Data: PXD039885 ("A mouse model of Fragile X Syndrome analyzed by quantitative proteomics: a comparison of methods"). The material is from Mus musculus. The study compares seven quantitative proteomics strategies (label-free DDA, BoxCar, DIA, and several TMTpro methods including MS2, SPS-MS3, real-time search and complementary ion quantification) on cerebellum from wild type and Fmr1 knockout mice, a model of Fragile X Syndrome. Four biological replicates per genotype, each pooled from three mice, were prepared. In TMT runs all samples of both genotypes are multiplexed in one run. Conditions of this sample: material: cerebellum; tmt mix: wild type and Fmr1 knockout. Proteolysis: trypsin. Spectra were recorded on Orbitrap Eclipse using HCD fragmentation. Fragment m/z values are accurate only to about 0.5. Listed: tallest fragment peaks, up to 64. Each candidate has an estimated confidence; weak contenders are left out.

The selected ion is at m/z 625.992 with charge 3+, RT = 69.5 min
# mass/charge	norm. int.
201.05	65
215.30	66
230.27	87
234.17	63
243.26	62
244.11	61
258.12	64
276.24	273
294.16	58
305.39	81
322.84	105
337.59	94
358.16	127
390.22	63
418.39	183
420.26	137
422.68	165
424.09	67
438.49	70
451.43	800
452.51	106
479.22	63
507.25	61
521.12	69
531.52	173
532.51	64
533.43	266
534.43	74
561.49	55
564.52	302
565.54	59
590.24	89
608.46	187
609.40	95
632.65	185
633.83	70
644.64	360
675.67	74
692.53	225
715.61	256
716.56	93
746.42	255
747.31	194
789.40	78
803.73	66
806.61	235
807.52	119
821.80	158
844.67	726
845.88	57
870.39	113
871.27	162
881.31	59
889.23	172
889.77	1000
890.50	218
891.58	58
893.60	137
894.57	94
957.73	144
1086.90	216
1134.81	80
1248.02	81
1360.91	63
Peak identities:
276.24  y(2)
609.40  y(5)
305.39  y(5)^2
870.39  y(7)
420.26  b(1)
533.43  b(2)
746.42  b(4)
893.60  b(5)
534.43  b(2)+i
894.57  b(5)+i
ID: [TMTpro]-DLVNFINM[Oxidation]FADTR [90%]
PTMs: a TMTpro tag on the N-terminus and oxidation on M8; Molecular formula: C77[13C]7H131N19[15N]2O25S; Calculated monoisotopic mass: 1874.9521 Da; Bonds covered: 7 of 12; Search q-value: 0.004; From protein: E3 ubiquitin-protein ligase HECW1 (Hecw1, Q8K4P8); Protein's organism: Mus musculus; Order not fixed by the main ion series: V3-N4, N7-M8, F9-D11, T12-R13